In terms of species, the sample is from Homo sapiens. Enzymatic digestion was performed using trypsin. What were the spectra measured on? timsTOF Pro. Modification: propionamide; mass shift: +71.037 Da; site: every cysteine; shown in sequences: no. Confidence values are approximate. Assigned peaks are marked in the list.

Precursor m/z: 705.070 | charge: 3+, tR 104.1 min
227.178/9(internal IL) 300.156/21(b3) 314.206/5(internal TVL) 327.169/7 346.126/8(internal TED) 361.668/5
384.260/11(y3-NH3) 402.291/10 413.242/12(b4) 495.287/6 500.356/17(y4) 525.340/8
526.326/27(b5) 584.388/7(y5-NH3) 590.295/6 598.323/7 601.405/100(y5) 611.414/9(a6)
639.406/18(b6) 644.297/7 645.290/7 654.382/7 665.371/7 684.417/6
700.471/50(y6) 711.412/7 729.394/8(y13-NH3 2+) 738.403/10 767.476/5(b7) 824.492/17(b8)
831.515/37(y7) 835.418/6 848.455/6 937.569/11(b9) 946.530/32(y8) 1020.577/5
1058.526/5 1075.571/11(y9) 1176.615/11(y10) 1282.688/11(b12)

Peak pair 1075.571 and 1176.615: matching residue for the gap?
The residue mass of threonine (T) is 101.048, which matches the gap of 101.044.

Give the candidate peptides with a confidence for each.
IGEILIQGLTEDMVTVLIR
Match confidence: 99%
Also possible: -

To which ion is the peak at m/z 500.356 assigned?
The identity of the m/z 500.356 peak is y4: the last 4 residues (VLIR), charge 1+.

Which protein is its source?
E3 ubiquitin-protein ligase HUWE1 (HUWE1, Q7Z6Z7), residues 1742 to 1760.

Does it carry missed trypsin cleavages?
Zero missed sites.

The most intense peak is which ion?
m/z 601.405 is due to y5, that is, the last 5 residues (TVLIR), charge 1+.